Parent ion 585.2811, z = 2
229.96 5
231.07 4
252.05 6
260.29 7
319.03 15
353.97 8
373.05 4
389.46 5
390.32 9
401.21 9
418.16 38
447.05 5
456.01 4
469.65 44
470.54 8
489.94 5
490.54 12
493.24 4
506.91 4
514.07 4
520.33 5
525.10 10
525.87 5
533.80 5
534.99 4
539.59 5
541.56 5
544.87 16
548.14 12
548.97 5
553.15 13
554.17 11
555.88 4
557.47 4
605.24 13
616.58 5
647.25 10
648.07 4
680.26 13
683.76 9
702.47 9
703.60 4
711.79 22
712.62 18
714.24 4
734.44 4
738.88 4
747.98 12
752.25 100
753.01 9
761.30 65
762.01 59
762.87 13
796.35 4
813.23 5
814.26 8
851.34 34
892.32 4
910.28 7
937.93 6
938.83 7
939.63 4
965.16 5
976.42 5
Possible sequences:
1) [Carbamidomethyl]-M[Oxidation]NVFDTELK (90%)
Modifications: carbamidomethylation on the N-terminus and oxidation on M1; Chemical formula: C50H80N12O18S; Backbone bonds with an ion: 5 of 8; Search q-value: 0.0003; Protein match: Sarcoplasmic/endoplasmic reticulum calcium ATPase 2 (Atp2a2, O55143); Position in protein: 452-460; Protein's organism: Mus musculus; Neutral mass: 1168.548 Da; Stretches of unproven order: M1-N2, T6-E7, L8-K9
Fragment matches: y5 (605.24), y6 (752.25), y7 (851.34), b2 (319.03), b3 (418.16), b5 (680.26), b7 (910.28), b3-NH3 (401.21), b4-NH3 (548.14), b7-H2O (892.32), b4-NH3 iso1 (548.97)

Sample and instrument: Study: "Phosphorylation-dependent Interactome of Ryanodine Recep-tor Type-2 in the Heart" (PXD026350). Sample from Mus musculus. Sample conditions: material: heart ventricle lysate. The sample was digested using trypsin. Setup: LTQ Orbitrap Discovery, CID. Fragments were measured at unit resolution, so match them within 0.5 m/z.